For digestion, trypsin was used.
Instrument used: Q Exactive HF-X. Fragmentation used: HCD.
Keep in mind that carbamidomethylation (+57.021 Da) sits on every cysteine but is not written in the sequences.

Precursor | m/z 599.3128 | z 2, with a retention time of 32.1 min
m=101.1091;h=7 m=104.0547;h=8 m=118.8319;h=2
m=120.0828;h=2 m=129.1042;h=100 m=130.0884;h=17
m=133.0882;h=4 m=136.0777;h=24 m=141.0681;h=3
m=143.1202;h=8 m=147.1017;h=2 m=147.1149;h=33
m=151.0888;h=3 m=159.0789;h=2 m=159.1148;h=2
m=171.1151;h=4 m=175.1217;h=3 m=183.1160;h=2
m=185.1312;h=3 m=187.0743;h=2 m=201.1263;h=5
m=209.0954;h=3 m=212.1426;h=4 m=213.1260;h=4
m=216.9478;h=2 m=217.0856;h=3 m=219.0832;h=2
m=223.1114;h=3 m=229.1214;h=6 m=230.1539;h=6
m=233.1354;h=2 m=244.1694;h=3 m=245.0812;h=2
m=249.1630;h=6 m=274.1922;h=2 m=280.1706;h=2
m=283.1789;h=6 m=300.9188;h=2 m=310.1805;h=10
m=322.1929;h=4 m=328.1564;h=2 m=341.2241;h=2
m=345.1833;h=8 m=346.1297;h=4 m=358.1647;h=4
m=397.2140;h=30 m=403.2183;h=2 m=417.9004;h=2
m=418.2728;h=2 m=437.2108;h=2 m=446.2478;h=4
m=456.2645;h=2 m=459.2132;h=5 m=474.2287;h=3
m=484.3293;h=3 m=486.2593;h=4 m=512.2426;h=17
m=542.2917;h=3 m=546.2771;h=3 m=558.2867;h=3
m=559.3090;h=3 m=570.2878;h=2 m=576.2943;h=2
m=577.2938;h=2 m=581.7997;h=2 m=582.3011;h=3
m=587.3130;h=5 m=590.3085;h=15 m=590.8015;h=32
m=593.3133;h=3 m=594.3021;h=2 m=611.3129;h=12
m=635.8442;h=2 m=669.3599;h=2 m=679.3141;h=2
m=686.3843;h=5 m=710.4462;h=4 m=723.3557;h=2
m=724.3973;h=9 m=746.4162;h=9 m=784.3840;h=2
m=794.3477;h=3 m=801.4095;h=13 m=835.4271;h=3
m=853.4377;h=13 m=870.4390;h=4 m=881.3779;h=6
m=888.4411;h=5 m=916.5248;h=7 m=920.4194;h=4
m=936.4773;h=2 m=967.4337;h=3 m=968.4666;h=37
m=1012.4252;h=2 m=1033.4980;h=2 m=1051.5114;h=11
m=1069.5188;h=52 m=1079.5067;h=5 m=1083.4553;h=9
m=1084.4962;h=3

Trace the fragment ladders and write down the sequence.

The neutral mass calculated from the precursor m/z 599.3128 and charge 2+ is 1196.611 Da.

y ladder as read from the C-terminus, with water plus a proton (19.018) as the base:
y1 147.1149: +128.0971 = K
y2 310.1805: +163.0656 = Y
y3 397.2140: +87.0335 = S
y4 512.2426: +115.0286 = D
y5 611.3129: +99.0703 = V
y6 724.3973: +113.0844 = L/I
y7 853.4377: +129.0404 = E
y8 968.4666: +115.0289 = D
y9 1069.5188: +101.0522 = T
Delta mass, final y ion to intact peptide (MH+): 128.10 = K

From a start of one proton (1.007), the b ions read from the N-terminal end:
b2 230.1539: +229.1466 = a gap that could be K + T
b3 345.1833: +115.0294 = D
b4 474.2287: +129.0454 = E
b5 587.3130: +113.0843 = L/I
b6 686.3843: +99.0713 = V
b7 801.4095: +115.0252 = D
b8 888.4411: +87.0316 = S
b9 1051.5114: +163.0703 = Y
(MH+ - H2O) less the final b ion: 128.10 = K

Peptide match KTDELVDSYK; calc. mass 1196.592 Da. The masses do not tell L from I, so that choice is not read from the ladders.

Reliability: near certain
Fragment matches: {"101.11": "a1", "129.10": "y1-H2O", "130.09": "y1-NH3", "136.08": "immonium Y", "147.11": "y1", "212.14": "b2-H2O", "213.13": "b2-NH3", "217.09": "int(TD)", "230.15": "b2", "245.08": "int(DE)", "310.18": "y2", "328.16": "b3-NH3", "345.18": "b3", "346.13": "int(TDE)", "358.16": "int(DEL)", "397.21": "y3", "459.21": "int(TDEL)", "474.23": "b4", "512.24": "y4", "570.29": "b5-NH3", "587.31": "b5", "590.31": "p-H2O²⁺", "590.80": "p-NH3²⁺", "611.31": "y5", "669.36": "b6-NH3", "686.38": "b6", "724.40": "y6", "784.38": "b7-NH3", "801.41": "b7", "835.43": "y7-H2O", "853.44": "y7", "870.44": "b8-H2O", "888.44": "b8", "968.47": "y8", "1033.50": "b9-H2O", "1051.51": "b9", "1069.52": "y9"}